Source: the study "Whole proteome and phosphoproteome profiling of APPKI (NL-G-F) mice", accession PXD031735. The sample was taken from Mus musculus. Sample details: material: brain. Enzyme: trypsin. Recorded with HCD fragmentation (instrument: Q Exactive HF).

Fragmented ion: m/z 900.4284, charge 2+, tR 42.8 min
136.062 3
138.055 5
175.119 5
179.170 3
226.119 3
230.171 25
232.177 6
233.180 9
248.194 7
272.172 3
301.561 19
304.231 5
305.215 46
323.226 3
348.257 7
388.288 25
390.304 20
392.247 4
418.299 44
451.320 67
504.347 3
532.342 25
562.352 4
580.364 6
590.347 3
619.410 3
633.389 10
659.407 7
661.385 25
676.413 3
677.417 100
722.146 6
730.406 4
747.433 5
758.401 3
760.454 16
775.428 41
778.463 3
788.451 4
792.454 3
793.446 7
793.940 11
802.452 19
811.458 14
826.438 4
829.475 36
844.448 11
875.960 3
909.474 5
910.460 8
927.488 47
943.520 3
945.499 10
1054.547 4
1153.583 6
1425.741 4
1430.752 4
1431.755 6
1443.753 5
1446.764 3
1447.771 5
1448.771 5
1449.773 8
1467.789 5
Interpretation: [+304.2071]-LNENS[+79.9663]T[+79.9663]PEK[+304.2071]
Match confidence: 99%
Lower-ranked matches: none in contention
Mods: a TMTpro tag on the N-terminus, phosphorylation on S5, phosphorylation on T6 and a TMTpro tag on K9 | Molecular formula: C58[13C]14H122N14[15N]4O30P2 | Precursor error: +1.2 ppm | Protein: Sodium channel protein type 2 subunit alpha (Scn2a, B1AWN6) | Neutral mass: 1798.842 Da
Peak identities: y1 = 451.320; y2 = 580.364; y3 = 677.417; b1 = 418.299; b2 = 532.342; b3 = 661.385; b4 = 775.428; y2-H2O = 562.352; y3-H2O = 659.407; y4-H3PO4 = 760.454; b4-NH3 = 758.401; b5-H3PO4 = 844.448; a1 = 390.304; a2 = 504.347; a3 = 633.389; a4 = 747.433; whole tag = 305.215